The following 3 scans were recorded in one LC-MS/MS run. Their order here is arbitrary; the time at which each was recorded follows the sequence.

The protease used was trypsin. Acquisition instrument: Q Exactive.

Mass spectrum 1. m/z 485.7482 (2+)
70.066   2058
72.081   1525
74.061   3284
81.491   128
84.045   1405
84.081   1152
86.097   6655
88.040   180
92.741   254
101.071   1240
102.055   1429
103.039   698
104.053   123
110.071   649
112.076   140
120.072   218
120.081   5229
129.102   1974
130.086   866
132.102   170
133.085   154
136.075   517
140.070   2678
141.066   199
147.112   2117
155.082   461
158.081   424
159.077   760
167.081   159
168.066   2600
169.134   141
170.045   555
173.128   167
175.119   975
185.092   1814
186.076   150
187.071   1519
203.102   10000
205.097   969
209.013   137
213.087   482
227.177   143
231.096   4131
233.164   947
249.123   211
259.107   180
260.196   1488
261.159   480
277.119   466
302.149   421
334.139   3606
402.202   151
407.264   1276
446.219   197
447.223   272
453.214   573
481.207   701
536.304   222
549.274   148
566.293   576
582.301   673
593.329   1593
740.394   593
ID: TEFGEFLK (confidence 0.99)
Peaks accounted for: 203.102: a2, 86.097: imm(L/I), 120.081: imm(F), 231.096: b2, 334.139: int EFG, 74.061: a1, 147.112: y1, 129.102: y1-H2O, 593.329: y5, 187.071: int GE, 260.196: y2, 102.055: imm(E), 84.045: imm(E-H2O), 407.264: y3, 84.081: imm(K-NH3), 205.097: int FG, 233.164: int FL-CO, 130.086: y1-NH3, 159.077: int GE-CO, 481.207: int FGEF, 740.394: y6, 213.087: b2-H2O, 261.159: int FL, 277.119: int EF, 447.223: int GEFL, 536.304: y4, 249.123: int EF-CO, 259.107: int EF-H2O
Eluted at 34.3 min

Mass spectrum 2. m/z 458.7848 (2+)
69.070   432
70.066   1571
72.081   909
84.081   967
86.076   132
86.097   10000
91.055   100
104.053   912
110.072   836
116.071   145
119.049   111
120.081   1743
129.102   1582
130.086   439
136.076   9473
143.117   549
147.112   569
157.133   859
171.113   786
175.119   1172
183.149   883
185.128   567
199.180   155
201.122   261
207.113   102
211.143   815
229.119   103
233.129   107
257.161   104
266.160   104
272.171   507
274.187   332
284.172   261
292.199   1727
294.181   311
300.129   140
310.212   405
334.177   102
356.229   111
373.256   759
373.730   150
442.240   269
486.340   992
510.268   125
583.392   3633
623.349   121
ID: IGYPLVVR (confidence 0.99)
Peaks accounted for: 86.097: imm(L/I), 136.076: imm(Y), 583.392: y5, 292.199: y5++, 70.066: imm(P), 175.119: y1, 486.340: y4, 72.081: imm(V), 183.149: int PL-CO, 211.143: int PL, 171.113: b2, 373.256: y3, 143.117: a2, 310.212: int PLV, 274.187: y2, 373.730: y6++, 356.229: y3-NH3, 257.161: y2-NH3, 334.177: b3
Eluted at 29.7 min

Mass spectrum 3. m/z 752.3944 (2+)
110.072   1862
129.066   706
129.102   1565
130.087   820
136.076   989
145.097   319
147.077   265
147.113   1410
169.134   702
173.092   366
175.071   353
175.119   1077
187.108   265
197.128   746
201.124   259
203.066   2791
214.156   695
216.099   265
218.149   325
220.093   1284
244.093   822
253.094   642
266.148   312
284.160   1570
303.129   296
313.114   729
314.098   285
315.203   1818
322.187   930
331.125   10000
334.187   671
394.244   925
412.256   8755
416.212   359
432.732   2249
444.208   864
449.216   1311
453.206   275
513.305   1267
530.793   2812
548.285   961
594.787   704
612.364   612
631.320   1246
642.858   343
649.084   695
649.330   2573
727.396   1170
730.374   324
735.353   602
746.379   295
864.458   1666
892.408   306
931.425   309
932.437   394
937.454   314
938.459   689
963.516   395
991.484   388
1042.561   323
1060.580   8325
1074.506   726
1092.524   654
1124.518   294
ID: SN(+0.98)QIPVHDVTPPAK (confidence 0.95)
Peaks accounted for: 331.125: b3, 412.256: y4, 1060.580: y10, 530.793: y10++, 203.066: b2, 649.330: int PVHDVT, 432.732: y8++, 110.072: imm(H), 315.203: y3, 864.458: y8, 129.102: y1-H2O, 147.113: y1, 449.216: int PVHD, 513.305: y5, 727.396: y7, 548.285: int PVHDV, 394.244: y4-H2O, 444.208: b4, 244.093: int N(+0.98)Q, 130.087: y1-NH3, 197.128: int PV, 313.114: b3-H2O, 169.134: int PV-CO, 334.187: int PVH, 1092.524: b10, 253.094: int HD, 612.364: y6, 963.516: y9, 991.484: b9, 416.212: a4, 175.071: a2, 642.858: y12-NH3++, 218.149: y2, 1042.561: y10-H2O, 266.148: int PPA, 892.408: b8, 303.129: a3, 314.098: b3-NH3, 453.206: int HDVT, 216.099: int N(+0.98)Q-CO, 201.124: y2-NH3
Eluted at 20.4 min